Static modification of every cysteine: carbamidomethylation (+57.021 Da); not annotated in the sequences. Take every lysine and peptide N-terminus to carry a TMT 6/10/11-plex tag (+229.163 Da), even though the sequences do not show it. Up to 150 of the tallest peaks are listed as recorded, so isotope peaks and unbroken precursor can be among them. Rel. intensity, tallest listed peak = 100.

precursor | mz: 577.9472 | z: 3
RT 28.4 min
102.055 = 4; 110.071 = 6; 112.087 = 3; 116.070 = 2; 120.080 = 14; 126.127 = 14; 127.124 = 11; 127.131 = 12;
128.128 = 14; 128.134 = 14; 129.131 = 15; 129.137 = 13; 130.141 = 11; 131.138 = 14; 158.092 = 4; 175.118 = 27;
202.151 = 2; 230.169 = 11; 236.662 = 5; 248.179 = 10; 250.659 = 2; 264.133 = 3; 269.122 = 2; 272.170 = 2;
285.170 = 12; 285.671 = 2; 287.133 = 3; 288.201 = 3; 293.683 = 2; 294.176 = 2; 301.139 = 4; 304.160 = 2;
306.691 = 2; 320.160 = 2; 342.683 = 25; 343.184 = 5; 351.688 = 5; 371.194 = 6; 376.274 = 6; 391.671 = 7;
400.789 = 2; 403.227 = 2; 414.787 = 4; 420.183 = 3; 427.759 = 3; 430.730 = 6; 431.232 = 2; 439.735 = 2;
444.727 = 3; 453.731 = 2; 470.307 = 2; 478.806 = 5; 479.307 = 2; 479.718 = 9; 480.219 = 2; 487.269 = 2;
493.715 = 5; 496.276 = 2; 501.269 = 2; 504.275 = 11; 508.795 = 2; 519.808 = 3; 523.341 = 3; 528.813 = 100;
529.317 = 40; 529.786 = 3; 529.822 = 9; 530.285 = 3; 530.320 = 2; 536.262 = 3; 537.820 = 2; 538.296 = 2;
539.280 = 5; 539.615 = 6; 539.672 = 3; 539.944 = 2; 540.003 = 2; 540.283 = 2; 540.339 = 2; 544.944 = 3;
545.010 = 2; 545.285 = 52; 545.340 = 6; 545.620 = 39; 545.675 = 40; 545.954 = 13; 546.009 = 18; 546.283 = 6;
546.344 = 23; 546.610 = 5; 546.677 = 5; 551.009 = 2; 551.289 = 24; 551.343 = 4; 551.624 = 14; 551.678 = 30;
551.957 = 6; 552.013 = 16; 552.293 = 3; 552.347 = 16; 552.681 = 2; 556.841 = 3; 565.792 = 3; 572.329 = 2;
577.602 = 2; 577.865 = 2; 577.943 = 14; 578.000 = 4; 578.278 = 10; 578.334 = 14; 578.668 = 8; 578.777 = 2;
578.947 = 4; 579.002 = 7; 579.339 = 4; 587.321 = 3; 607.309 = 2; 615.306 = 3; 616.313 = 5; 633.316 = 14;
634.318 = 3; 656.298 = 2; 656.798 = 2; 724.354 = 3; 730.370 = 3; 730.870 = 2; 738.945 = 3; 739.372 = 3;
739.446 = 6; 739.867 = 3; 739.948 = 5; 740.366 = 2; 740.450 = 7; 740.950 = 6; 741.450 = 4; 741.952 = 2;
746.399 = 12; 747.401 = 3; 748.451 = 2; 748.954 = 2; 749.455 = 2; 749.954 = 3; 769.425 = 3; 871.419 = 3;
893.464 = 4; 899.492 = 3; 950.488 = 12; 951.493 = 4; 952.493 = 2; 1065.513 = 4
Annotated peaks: 102.055 [imm. E], 112.087 [imm. R-NH3], 120.080 [imm. F], 126.127 [reporter ion], 127.124 [reporter ion], 127.131 [reporter ion], 128.128 [reporter ion], 128.134 [reporter ion], 129.131 [reporter ion], 129.137 [reporter ion], 130.141 [reporter ion], 131.138 [reporter ion], 158.092 [y1-NH3+], 175.118 [y1+], 230.169 [tag ion], 250.659 [b2++], 285.170 [b3-H3PO4++], 285.671 [b3-H3PO4++ isotope], 287.133 [y2-NH3+], 304.160 [y2+], 342.683 [b4-H3PO4++], 343.184 [b4-H3PO4++ isotope], 371.194 [b5-H3PO4++], 391.671 [b4++], 403.227 [y3+], 420.183 [b5++], 444.727 [b6-H3PO4++], 493.715 [b6++], 501.269 [b7-H3PO4++], 504.275 [y4+], 545.285 [precursor-H3PO4+++], 545.620 [precursor-H3PO4+++ isotope], 545.954 [precursor-H3PO4+++ 2nd isotope], 546.283 [precursor-H3PO4+++ 3rd isotope], 565.792 [b8-H3PO4++], 577.943 [precursor+++], 578.278 [precursor+++ isotope], 615.306 [y5-H2O+], 616.313 [b9-H3PO4++], 633.316 [y5+], 634.318 [y5+ isotope], 656.298 [b9-H2O++], 656.798 [b9-H2O++ isotope], 730.370 [b11-H3PO4++], 730.870 [b11-H3PO4++ isotope], 746.399 [y6+], 747.401 [y6+ isotope], 893.464 [y7+], 950.488 [y8+], 951.493 [y8+ isotope], 952.493 [y8+ 2nd isotope], 1065.513 [y9+]
ID: RNS[Phospho]DGFIETVER
Estimated confidence: very high, 99%
Next best: n/a
Modified residues: phosphorylation on S3; Chemical formula: C67[13C]4H116N20[15N]O27P; Theoretical neutral mass: 1730.8192 Da; Mass error: +0.3 ppm; Intensity explained: 43%; Bonds covered: 10 of 11; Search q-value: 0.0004; Organism: Danio rerio

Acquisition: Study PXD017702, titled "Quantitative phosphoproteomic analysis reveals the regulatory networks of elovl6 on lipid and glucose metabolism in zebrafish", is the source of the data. Sample from Danio rerio. Sample conditions: material: liver; extract: IMAC phosphopeptide enrichment; tmt mix: wild type and elovl6 knockout livers. Digestion of the proteins employed trypsin. Fragmentation by HCD; spectra measured on Q Exactive Plus.